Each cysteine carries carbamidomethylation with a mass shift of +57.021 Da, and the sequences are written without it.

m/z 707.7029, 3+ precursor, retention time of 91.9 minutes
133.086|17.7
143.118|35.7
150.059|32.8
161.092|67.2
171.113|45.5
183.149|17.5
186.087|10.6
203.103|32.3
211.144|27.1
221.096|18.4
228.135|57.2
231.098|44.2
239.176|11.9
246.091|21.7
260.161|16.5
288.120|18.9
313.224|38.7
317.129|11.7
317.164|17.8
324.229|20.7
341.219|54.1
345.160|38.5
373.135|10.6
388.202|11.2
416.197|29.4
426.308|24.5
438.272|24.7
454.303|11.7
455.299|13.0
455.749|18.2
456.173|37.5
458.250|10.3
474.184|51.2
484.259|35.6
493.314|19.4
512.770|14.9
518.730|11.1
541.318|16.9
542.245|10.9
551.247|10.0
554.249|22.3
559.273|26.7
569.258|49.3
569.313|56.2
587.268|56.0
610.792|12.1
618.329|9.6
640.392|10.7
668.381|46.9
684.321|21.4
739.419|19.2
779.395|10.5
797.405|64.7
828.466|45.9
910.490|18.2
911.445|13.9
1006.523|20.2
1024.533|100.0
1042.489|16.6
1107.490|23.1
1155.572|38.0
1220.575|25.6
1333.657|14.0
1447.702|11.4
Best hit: GIGLIPTVNSPGHMDAILNAM (probable)
Modified residues: none
Formula: C92H153N25O28S2
Monoisotopic mass: 2120.0758 Da
Bond coverage: 6 of 20
Neutral mass: 2120.087 Da
Order not fixed by the main ion series: G1-I2, P6-N19
Fragment annotation: 143.12: a2; 150.06: y1; 171.11: b2; 221.10: y2; 228.14: b3; 313.22: a4; 317.13: y3-H2O; 341.22: b4; 426.31: a5; 454.30: b5

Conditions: The protease here was trypsin. Instrument: Orbitrap Fusion Lumos, HCD.